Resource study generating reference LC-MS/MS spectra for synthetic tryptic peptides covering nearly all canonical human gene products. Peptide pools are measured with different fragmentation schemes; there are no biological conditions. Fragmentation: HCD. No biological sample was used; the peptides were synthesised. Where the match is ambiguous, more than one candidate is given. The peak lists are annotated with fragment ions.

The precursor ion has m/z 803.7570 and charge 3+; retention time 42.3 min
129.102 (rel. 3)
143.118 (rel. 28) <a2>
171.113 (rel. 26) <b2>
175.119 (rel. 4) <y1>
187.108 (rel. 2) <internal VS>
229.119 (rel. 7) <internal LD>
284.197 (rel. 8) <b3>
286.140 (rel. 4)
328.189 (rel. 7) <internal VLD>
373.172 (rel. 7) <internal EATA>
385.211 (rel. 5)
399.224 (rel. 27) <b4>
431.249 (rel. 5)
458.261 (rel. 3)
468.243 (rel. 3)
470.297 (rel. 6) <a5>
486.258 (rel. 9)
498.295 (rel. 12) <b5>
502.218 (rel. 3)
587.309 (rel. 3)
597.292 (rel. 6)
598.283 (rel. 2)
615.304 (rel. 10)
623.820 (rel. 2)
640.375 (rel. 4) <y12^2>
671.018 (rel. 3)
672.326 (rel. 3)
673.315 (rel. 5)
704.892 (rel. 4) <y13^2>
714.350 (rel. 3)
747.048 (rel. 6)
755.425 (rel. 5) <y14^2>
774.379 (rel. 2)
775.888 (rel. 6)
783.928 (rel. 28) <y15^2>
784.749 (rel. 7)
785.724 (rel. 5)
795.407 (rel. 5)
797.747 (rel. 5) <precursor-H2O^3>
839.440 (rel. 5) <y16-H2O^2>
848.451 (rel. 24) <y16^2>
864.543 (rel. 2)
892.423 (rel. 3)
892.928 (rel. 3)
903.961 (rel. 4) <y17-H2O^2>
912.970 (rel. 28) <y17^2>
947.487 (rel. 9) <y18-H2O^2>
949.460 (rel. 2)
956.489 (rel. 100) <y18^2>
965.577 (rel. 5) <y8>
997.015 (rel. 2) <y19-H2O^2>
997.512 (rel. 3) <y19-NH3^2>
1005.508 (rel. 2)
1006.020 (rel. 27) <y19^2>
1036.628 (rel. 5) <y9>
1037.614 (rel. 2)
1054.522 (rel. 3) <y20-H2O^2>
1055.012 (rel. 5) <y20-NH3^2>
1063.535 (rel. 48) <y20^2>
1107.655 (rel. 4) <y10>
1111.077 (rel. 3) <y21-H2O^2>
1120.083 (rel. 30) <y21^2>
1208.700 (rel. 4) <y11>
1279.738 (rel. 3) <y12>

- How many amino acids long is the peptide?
  It contains 23 residues.

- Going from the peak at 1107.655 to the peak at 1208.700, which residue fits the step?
  The observed gap, 101.045, agrees with the residue mass of threonine (T), 101.048.

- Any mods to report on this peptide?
  None.

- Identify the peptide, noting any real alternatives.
  - AVLDVSEEGTEATAATTTKFIVR - 0.99

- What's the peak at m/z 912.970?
  m/z 912.970 is assigned as y17^2, that is, the last 17 residues (EEGTEATAATTTKFIVR), charge 2+.

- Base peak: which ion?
  m/z 956.489 is due to y18^2, that is, the last 18 residues (SEEGTEATAATTTKFIVR), charge 2+.